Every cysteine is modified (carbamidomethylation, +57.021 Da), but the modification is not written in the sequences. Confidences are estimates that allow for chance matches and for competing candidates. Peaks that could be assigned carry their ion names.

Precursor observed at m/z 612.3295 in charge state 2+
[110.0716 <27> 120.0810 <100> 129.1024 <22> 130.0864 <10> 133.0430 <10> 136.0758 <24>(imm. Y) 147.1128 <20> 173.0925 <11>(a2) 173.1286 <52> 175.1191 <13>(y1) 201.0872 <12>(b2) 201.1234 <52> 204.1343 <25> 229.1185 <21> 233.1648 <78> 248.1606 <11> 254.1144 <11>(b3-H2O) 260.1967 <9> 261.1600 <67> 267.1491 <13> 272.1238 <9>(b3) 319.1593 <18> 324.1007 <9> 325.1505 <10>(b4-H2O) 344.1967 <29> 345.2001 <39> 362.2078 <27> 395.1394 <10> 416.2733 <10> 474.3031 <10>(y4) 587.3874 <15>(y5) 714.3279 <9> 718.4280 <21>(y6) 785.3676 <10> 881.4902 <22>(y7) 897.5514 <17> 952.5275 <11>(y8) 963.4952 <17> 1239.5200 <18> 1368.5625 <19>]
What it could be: {"EAAAYMLSVIR": "probable, 90%"}
PTMs: none
Molecular formula: C54H90N14O16S
Precursor mass error: +5.3 ppm
Intensity explained: 18%
Order not shown by the fragments: E1-A2, S8-I10

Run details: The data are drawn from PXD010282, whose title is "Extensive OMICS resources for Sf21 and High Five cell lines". The study covers Spodoptera frugiperda and Trichoplusia ni. The sample: strain: Sf21; material: cells; extract: tryptic peptides, high pH reversed-phase prefractionated; method: MaxQuant Andromeda peak list, HCD FTMS. The proteins had been digested by trypsin. Where isotope peaks gave a fragment's charge, it was converted to its singly charged m/z.